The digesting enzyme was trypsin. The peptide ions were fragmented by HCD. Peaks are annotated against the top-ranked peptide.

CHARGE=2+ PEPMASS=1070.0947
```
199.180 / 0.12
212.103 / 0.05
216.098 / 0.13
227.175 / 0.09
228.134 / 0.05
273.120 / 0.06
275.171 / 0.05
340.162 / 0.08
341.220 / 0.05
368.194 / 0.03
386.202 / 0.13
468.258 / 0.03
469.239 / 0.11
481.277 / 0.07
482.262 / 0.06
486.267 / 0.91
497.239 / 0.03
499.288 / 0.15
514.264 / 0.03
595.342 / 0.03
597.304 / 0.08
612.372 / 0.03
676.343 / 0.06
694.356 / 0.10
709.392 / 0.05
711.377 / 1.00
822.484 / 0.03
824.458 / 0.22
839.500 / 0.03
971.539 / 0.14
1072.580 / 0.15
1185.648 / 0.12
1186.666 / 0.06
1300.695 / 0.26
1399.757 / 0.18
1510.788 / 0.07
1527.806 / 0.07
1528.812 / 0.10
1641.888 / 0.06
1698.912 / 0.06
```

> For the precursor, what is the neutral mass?
Take the m/z, subtract 1.00728, multiply what remains by 2, and you get 2138.175 Da.

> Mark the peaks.
275.171 (y2), 486.267 (y4), 711.377 (y6), 824.458 (y7), 971.539 (y8), 1072.580 (y9), 1185.648 (y10), 1300.695 (y11), 1399.757 (y12), 1527.806 (y13), 227.175 (b2), 341.220 (b3), 499.288 (b5), 612.372 (b6), 839.500 (b8), 468.258 (y4-H2O), 469.239 (y4-NH3), 597.304 (y5-NH3), 694.356 (y6-NH3), 1510.788 (y13-NH3), 481.277 (b5-H2O), 482.262 (b5-NH3), 595.342 (b6-NH3), 822.484 (b8-NH3), 199.180 (a2), 212.103 (int PN), 216.098 (int NT), 228.134 (int IN), 273.120 (int NTG), 340.162 (int QPN), 386.202 (int INTG), 1528.812 (y13+i)

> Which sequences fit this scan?
IINTGLQVDLTFLPQPNQK - almost certain, 99%

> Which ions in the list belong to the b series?
b2, b3, b5, b6 and b8.